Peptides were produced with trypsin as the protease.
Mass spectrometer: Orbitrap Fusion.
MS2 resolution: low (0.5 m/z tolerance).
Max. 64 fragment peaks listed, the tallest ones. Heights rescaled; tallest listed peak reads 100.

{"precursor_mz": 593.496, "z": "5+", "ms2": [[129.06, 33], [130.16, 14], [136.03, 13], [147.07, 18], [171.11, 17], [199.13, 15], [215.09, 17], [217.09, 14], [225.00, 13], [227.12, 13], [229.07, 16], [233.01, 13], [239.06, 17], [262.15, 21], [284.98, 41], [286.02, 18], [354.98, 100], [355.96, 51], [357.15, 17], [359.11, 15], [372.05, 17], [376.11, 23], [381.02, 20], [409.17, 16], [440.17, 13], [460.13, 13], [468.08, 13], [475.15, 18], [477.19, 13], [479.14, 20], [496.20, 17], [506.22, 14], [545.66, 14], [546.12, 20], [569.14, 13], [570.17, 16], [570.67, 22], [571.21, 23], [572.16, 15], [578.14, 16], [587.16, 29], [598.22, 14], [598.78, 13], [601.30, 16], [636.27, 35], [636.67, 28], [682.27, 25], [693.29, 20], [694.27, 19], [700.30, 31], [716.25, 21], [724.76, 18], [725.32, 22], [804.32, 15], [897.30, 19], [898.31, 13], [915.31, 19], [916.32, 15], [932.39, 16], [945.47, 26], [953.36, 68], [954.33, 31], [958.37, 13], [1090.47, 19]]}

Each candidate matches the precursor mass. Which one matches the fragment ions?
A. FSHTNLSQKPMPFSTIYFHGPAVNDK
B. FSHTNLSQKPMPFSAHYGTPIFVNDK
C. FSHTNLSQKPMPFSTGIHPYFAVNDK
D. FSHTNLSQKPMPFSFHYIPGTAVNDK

Choice C, FSHTNLSQKPMPFSTGIHPYFAVNDK. Tally of matched b and y ions: 14 for A, 14 for B, 19 for C and 14 for D.

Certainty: 0.99
Peak labels: y1 = 147.07 | y2 = 262.15 | y3 = 376.11 | y4 = 475.15 | y5 = 546.12 | y6 = 693.29 | y8 = 953.36 | y8(2+) = 477.19 | y9 = 1090.47 | y9(2+) = 545.66 | y13(2+) = 725.32 | b3 = 372.05 | b5 = 587.16 | b6 = 700.30 | b8 = 915.31 | b10(2+) = 570.67 | b11(2+) = 636.27 | y1-H2O = 129.06 | y3-NH3 = 359.11 | b5-H2O = 569.14 | b5-NH3 = 570.17 | b6-H2O = 682.27 | b8-H2O = 897.30 | imm(Y) = 136.03 | b8 isotope = 916.32 | y8 isotope = 954.33